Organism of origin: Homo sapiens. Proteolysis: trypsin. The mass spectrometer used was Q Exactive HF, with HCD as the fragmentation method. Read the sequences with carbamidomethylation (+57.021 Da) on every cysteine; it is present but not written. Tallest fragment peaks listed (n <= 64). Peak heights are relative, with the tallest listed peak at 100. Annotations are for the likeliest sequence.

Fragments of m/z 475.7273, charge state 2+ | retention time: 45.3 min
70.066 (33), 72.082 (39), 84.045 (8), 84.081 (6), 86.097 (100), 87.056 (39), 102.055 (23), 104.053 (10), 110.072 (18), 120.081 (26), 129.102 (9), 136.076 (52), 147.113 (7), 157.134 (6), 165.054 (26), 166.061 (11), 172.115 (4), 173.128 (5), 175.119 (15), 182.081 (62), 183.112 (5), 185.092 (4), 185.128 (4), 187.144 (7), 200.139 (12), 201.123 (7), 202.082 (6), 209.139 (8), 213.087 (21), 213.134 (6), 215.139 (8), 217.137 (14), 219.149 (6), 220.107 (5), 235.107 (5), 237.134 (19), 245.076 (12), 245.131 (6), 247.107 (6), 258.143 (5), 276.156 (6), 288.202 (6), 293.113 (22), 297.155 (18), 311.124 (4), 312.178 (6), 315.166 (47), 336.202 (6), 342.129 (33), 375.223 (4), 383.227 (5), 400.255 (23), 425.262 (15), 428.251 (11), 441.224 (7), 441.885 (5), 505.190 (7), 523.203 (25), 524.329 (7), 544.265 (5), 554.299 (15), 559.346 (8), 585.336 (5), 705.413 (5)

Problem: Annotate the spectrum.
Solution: 182.081 y1, 311.124 y2, 523.203 y4, 201.123 b2, 315.166 b3, 428.251 b4, 293.113 y2-H2O, 505.190 y4-H2O, 183.112 b2-H2O, 297.155 b3-H2O, 173.128 a2, 400.255 a4, 185.092 int PD-CO, 202.082 int SN, 213.087 int PD, 245.076 int DE, 342.129 int PDE, 70.066 Imm-P, 84.045 Imm-E-H2O, 86.097 Imm-L/I, 87.056 Imm-N, 102.055 Imm-E, 136.076 Imm-Y

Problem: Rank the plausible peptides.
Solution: ISNIPDEY
Chance of being right: 0.98

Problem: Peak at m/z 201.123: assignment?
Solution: Ion b2 is the peak at m/z 201.123: the first 2 residues (IS), charge 1+.

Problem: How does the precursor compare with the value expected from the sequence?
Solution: The calculated m/z equals 475.7269; accordingly, the error equals +0.8 ppm.

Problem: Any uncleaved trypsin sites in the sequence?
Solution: It has none.

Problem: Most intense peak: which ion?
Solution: m/z 86.097 is due to Imm-L/I, that is, the immonium ion of leucine or isoleucine.